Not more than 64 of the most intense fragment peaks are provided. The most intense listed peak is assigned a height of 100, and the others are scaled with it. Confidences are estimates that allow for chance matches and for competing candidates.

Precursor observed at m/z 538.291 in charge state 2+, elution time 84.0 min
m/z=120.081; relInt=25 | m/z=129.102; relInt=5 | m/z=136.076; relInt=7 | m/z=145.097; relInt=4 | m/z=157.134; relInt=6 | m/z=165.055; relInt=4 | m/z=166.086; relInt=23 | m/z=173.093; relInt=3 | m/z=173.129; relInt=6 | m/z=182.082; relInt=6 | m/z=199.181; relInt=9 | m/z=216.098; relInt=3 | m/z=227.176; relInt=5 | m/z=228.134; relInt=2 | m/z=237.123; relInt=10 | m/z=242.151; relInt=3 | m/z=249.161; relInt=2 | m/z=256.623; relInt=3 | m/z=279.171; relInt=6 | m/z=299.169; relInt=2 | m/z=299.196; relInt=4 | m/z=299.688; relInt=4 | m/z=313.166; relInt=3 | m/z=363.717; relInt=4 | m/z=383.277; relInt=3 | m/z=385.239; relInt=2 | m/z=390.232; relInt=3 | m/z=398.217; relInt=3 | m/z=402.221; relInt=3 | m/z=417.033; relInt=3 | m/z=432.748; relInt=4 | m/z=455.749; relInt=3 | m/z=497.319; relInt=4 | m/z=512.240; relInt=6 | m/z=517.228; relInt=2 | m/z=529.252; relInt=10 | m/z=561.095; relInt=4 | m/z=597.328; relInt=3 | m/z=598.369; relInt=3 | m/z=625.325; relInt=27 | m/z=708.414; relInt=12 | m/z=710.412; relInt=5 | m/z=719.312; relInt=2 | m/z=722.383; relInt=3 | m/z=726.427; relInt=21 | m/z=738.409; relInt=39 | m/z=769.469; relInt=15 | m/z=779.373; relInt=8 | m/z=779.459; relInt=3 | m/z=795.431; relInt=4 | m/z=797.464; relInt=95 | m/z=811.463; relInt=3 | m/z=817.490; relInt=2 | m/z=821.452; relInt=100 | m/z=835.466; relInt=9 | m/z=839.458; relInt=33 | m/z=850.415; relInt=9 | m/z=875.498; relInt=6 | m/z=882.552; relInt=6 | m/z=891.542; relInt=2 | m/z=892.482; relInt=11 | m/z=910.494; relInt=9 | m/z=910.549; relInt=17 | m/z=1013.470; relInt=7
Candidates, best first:
#1 RHMSLLTAF, confident, 99%
PTMs: none
Elemental formula: C48H78N14O12S
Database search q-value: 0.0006
Protein: Dynactin subunit 1 (DCTN1, Q14203)
Residues: 583-591
Protein's organism: Homo sapiens
Measured neutral mass: 1074.567 Da
Order taken from the database: R1-S4
Explained peaks:
immonium F	120.081
internal TA-CO	145.097
y1	166.086
internal TA	173.093
internal LL-CO	199.181
internal LL	227.176
y2	237.123
b4(2+)	256.623
b5(2+)	313.166
b8(2+)	455.749
b4	512.240
a5	597.328
b5	625.325
a6	710.412
b6	738.409
a7	811.463
b7-H2O	821.452
b7	839.458
b8-H2O	892.482
b8	910.494
Probable second peptide in the scan: RLINTQAIF, charge 2, m/z 538.32; its peaks: y2 279.171, b3 383.277, b4 497.319, b5 598.369, b6 726.427, b7 797.464, b8 910.549

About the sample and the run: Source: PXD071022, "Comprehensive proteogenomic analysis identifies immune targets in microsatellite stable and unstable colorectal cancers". Sample organism: Homo sapiens. The sample: material: primary tumor tissue (colon); clinical group: colorectal adenocarcinoma; extract: HLA class I peptides (W6/32 immunoprecipitation). Proteolytic digestion was not part of the sample preparation. Acquisition was done on Orbitrap Ascend.